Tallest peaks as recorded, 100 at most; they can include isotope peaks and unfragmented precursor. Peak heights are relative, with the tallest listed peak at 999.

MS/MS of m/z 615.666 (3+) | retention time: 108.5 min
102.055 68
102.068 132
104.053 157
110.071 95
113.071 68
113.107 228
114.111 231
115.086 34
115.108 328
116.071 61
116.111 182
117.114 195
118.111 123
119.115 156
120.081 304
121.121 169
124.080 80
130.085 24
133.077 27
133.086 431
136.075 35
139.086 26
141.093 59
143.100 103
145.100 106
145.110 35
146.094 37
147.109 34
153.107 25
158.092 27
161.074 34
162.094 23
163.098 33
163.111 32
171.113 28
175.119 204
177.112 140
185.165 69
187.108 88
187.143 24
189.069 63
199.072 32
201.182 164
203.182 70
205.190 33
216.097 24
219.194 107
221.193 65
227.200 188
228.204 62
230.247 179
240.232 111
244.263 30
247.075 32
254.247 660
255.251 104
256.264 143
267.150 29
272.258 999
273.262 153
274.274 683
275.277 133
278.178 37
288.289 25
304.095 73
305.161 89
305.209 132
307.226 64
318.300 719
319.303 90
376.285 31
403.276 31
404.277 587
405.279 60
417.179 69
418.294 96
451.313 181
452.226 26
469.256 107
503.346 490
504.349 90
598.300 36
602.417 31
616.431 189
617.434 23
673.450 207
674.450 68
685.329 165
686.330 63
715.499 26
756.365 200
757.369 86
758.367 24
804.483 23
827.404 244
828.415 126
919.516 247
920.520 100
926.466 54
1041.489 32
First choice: [+304.2054]-VVIGMDVAASEFFR, very strong
Chemical formula: C77[13C]7H133N20[15N]O23S
Calculated mass: 1843.9809 Da
Cleavages seen: 11 of 13
Protein's organism: Homo sapiens
Measured neutral mass: 1843.976 Da
Order not shown by the fragments: I3-G4
Peak labels:
m/z 404.277: b(1)+
m/z 503.346: b(2)+
m/z 115.108: reporter ion
m/z 919.516: b(6)+
m/z 827.404: y(7)+
m/z 114.111: reporter ion
m/z 113.107: reporter ion
m/z 673.450: b(4)+
m/z 175.119: y(1)+
m/z 756.365: y(6)+
m/z 117.114: reporter ion
m/z 116.111: reporter ion
m/z 121.121: reporter ion
m/z 685.329: y(5)+
m/z 104.053: immonium M
m/z 119.115: reporter ion
m/z 305.209: cleaved tag
m/z 118.111: reporter ion
m/z 469.256: y(3)+
m/z 920.520: b(6)+ M+1
m/z 504.349: b(2)+ M+1
m/z 305.161: y(2)-NH3+
m/z 757.369: y(6)+ M+1
m/z 304.095: internal GMD
m/z 417.179: internal IGMD
m/z 102.055: immonium E
m/z 674.450: b(4)+ M+1
m/z 686.330: y(5)+ M+1
m/z 405.279: b(1)+ M+1
m/z 926.466: y(8)+
m/z 598.300: y(4)+
m/z 1041.489: y(9)+
m/z 376.285: a(1)+
m/z 158.092: y(1)-NH3+
m/z 452.226: y(3)-NH3+
m/z 758.367: y(6)+ M+2
m/z 804.483: b(5)+

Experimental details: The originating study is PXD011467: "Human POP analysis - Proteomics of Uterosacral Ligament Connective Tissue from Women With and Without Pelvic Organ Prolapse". Sampled organism(s): Homo sapiens. Recorded for this sample: material: uterosacral ligament connective tissue. The proteins were cleaved with trypsin. Instrument of acquisition: Q Exactive.